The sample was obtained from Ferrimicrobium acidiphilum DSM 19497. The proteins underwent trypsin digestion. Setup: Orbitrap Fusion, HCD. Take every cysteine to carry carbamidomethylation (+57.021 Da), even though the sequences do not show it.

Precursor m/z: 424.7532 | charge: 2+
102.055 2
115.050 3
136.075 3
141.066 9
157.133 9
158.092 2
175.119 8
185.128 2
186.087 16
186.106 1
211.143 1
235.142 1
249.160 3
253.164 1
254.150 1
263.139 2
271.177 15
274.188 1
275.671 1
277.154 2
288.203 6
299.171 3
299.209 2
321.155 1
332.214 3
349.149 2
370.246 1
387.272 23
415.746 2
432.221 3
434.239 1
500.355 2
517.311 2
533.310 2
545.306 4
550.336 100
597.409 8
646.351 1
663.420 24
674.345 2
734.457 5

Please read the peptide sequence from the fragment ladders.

The neutral mass calculated from the precursor m/z 424.7532 and charge 2+ is 847.492 Da.

We read the y series from the C-terminus, starting from water plus a proton (19.018):
y1 175.119: +156.101 = R
y2 288.203: +113.084 = L/I
y3 387.272: +99.069 = V
y4 550.336: +163.064 = Y
y5 663.420: +113.084 = L/I
y6 734.457: +71.037 = A
Gap between the last y ion and the whole peptide (MH+): 114.04 = tentatively N, or G + G

In the b series, reading runs from the N-terminus and begins at a proton (1.007):
b? 115.050: +114.043 = tentatively N, or G + G
b? 186.087: +71.037 = A
b? 299.171: +113.084 = L/I

So far the sequence reads (114.043 Da)ALYVLR, with masses in place of the unread parts. L is written for L/I.

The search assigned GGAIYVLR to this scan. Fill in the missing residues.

GG accounts for the 114.043 gap (calc. 114.043).
Total: 847.492 Da calculated, 847.492 Da from the precursor.

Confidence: 99%
Peak labels: 550.336 (y4), 663.420 (y5), 387.272 (y3), 186.087 (b3), 271.177 (y2-NH3), 157.133 (int(AI-CO)), 175.119 (y1), 288.203 (y2), 734.457 (y6), 299.171 (b4), 136.075 (Y immonium), 249.160 (int(IY-CO)), 115.050 (b2), 332.214 (y5^2+), 263.139 (int(YV)), 185.128 (int(AI)), 277.154 (int(IY)), 533.310 (y4-NH3), 158.092 (a3), 415.746 (precursor-H2O^2+), 275.671 (y4^2+), 370.246 (y3-NH3), 235.142 (int(YV-CO))